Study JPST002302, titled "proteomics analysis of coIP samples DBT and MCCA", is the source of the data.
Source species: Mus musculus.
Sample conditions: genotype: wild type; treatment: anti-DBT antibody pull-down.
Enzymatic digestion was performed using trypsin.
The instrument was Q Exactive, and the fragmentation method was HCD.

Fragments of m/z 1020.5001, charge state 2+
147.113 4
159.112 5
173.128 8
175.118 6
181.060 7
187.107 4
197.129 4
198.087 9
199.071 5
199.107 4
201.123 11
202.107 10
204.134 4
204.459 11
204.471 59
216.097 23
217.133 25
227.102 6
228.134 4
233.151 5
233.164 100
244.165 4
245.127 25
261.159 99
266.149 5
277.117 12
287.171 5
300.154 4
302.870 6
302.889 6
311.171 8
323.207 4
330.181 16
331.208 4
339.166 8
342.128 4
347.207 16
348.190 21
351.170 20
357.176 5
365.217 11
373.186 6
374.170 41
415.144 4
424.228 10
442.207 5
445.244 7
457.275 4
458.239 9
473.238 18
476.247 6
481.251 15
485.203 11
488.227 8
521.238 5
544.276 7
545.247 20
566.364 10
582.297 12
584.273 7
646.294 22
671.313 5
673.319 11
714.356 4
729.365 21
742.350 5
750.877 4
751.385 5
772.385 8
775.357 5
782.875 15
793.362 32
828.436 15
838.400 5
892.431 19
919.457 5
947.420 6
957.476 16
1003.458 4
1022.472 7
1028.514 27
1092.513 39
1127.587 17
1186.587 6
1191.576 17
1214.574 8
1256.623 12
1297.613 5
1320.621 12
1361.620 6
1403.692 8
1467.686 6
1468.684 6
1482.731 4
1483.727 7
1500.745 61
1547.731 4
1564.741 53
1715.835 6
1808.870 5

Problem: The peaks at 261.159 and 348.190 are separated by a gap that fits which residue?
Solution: Observed 87.031, residue mass 87.032, matched to serine (S).

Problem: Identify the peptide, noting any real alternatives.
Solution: FLSQPFQ(deam)VAEVFTGHM(ox)GK
Confidence: firm, 99%

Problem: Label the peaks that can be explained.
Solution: 147.11 (y(1)+) | 173.13 (LS-CO internal) | 187.11 (y(2)-NH3+) | 198.09 (SQ-H2O internal) | 201.12 (LS internal) | 204.13 (y(2)+) | 216.10 (SQ internal) | 217.13 (PF-CO internal) | 233.16 (a(2)+) | 245.13 (PF internal) | 261.16 (b(2)+) | 277.12 (FQ(deam) internal) | 287.17 (y(3)-CH4SO+) | 300.15 (Q(deam)VA internal) | 330.18 (b(3)-H2O+) | 348.19 (b(3)+) | 351.17 (y(3)+) | 373.19 (QPF internal) | 374.17 (PFQ(deam) internal) | 424.23 (y(4)-CH4SO+) | 458.24 (b(4)-H2O+) | 473.24 (PFQ(deam)V internal) | 476.25 (b(4)+) | 481.25 (y(5)-CH4SO+) | 488.23 (y(4)+) | 544.28 (PFQ(deam)VA internal) | 545.25 (y(5)+) | 582.30 (y(6)-CH4SO+) | 646.29 (y(6)+) | 673.32 (PFQ(deam)VAE internal) | 729.37 (y(7)-CH4SO+) | 750.88 (y(14)-CH4SO++) | 751.39 (y(14)-CH4SO++ iso1) | 775.36 (y(7)-H2O+) | 782.88 (y(14)++) | 793.36 (y(7)+) | 828.44 (y(8)-CH4SO+) | 892.43 (y(8)+) | 957.48 (y(9)-CH4SO+) | 1003.46 (y(9)-H2O+) | 1028.51 (y(10)-CH4SO+) | 1092.51 (y(10)+) | 1127.59 (y(11)-CH4SO+) | 1191.58 (y(11)+) | 1256.62 (y(12)-CH4SO+) | 1320.62 (y(12)+) | 1403.69 (y(13)-CH4SO+) | 1467.69 (y(13)+) | 1468.68 (y(13)+ iso1) | 1500.75 (y(14)-CH4SO+) | 1564.74 (y(14)+) | 1715.84 (y(16)-CH4SO+)

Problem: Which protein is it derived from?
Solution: ATP synthase F(1) complex catalytic subunit beta, mitochondrial (Atp5f1b, P56480), residues 463 to 480.

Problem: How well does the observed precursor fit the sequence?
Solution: The calculated value is m/z 1020.4984, and the resulting error is +1.7 ppm.

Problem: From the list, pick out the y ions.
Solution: y1, y2, y3, y4, y5, y6, y7, y8, y10, y11, y12, y13 and y14.

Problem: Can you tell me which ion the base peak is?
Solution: The ion observed at m/z 233.164 is a(2)+. It represents the first 2 residues (FL), charge 1+, minus CO.